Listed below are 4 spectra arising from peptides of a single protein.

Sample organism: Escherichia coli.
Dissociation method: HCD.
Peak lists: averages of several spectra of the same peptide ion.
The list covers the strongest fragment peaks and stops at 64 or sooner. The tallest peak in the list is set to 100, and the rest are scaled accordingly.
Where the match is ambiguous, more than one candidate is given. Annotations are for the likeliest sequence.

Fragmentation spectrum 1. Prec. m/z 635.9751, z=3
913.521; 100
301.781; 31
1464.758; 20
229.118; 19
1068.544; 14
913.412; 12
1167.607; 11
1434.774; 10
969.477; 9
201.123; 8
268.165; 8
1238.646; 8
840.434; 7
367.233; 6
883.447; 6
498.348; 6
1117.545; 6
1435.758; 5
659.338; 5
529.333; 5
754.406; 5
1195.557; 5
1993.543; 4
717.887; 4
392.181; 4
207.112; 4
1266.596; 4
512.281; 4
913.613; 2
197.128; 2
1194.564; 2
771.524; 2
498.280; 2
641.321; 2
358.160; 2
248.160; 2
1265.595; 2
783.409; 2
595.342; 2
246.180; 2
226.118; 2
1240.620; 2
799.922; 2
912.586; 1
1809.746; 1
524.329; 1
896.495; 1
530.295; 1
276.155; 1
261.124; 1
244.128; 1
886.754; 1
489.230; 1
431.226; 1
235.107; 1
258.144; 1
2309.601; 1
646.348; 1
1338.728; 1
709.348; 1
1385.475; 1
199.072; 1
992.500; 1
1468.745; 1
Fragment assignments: 229.118: b2, 1068.544: y10, 1167.607: y11, 1434.774: y14, 969.477: y9, 201.123: a2, 268.165: PVA internal, 1238.646: y12, 840.434: y8, 367.233: PVAV internal, 1435.758: y14 M+1, 717.887: y14++, 783.409: y7, 595.342: PVAVVE internal, 246.180: y2, 258.144: y5-NH3++, 646.348: y6
ID: VEY[Phospho]PVAVVEGHNNATVK (prob. 99%)

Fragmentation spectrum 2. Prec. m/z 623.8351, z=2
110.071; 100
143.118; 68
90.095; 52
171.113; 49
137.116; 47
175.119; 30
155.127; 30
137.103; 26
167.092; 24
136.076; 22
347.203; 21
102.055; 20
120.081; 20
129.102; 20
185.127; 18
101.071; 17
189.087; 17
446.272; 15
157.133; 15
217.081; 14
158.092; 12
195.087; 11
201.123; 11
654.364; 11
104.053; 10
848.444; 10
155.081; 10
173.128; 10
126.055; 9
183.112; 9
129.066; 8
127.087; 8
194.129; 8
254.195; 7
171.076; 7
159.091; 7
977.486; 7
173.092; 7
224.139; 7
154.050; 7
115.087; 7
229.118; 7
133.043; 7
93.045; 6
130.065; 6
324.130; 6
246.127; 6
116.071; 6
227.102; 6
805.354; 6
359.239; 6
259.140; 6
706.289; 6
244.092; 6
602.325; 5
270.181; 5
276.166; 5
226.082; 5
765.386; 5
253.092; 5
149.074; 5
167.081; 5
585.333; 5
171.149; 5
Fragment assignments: 110.071: imm H, 143.118: a2, 171.113: b2, 137.116: y1-H2O, 155.127: y1, 102.055: imm E, 654.364: y6, 848.444: y8, 254.195: y2, 977.486: y9, 324.130: EGH internal, 270.181: b3
ID: AVVEGHNNATVK[Label:13C(6)15N(2)] (prob. 99%)

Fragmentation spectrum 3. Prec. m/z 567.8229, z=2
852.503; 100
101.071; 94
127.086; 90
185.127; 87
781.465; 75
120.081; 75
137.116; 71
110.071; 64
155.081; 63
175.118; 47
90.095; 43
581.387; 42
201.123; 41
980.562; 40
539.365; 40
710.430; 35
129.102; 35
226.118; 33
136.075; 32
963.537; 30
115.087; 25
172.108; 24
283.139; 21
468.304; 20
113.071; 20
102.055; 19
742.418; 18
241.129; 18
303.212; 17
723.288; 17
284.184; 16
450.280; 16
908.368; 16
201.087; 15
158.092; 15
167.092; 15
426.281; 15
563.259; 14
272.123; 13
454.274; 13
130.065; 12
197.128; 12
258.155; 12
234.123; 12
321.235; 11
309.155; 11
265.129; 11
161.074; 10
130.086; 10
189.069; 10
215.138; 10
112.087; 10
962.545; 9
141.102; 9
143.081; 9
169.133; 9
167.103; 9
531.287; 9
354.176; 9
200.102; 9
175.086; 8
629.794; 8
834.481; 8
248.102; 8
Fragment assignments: 852.503: y7, 101.071: imm Q, 127.086: a2, 185.127: y1, 781.465: y6, 120.081: imm F, 155.081: b2, 581.387: y4, 980.562: y8, 710.430: y5, 226.118: PQ internal, 963.537: y8-NH3, 115.087: AA-CO internal, 172.108: QA-CO internal, 283.139: b3, 468.304: y3, 102.055: imm E, 284.184: FK[Label:13C(6)15N(2)] internal, 201.087: AE internal, 272.123: AAE internal, 321.235: y2, 265.129: b3-H2O, 962.545: y8-H2O, 143.081: AA internal, 354.176: b4, 200.102: QA internal
ID: GPQAAEIFK[Label:13C(6)15N(2)]R[Label:13C(6)15N(4)] (prob. 99%)

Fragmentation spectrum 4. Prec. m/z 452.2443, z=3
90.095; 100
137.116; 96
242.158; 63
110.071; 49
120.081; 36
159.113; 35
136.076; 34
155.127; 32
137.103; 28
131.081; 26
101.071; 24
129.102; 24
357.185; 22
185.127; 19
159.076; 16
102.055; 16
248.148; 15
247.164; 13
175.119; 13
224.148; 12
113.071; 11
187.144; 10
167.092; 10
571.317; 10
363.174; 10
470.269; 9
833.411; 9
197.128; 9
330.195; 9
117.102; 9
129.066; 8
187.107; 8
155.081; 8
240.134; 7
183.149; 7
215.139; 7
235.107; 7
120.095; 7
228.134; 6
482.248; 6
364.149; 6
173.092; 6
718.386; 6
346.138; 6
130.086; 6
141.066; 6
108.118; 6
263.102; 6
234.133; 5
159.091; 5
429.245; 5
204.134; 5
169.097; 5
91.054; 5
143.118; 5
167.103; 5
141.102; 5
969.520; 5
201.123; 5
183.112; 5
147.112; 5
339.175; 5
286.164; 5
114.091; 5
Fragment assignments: 137.116: y1-H2O, 242.158: y2, 120.081: imm F, 155.127: y1, 131.081: a2, 101.071: imm Q, 357.185: y3, 159.076: b2, 224.148: y2-H2O, 113.071: y2-NH3++, 571.317: y5, 470.269: y4, 833.411: y7, 240.134: b3-H2O, 364.149: DFT internal, 718.386: y6, 346.138: DFT-H2O internal, 141.066: b2-H2O, 969.520: y8, 339.175: y3-H2O, 286.164: y5++
ID: ASVQK[Label:13C(6)15N(2)]DFTIDSK[Label:13C(6)15N(2)] (prob. 99%)

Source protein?
Molybdate-binding protein ModA (modA, P37329).

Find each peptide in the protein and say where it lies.
ASVQKDFTIDSK (116-127), VEYPVAVVEGHNNATVK (218-234), AVVEGHNNATVK (223-234), GPQAAEIFKR (242-251).

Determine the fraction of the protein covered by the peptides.
39/257 residues (15%).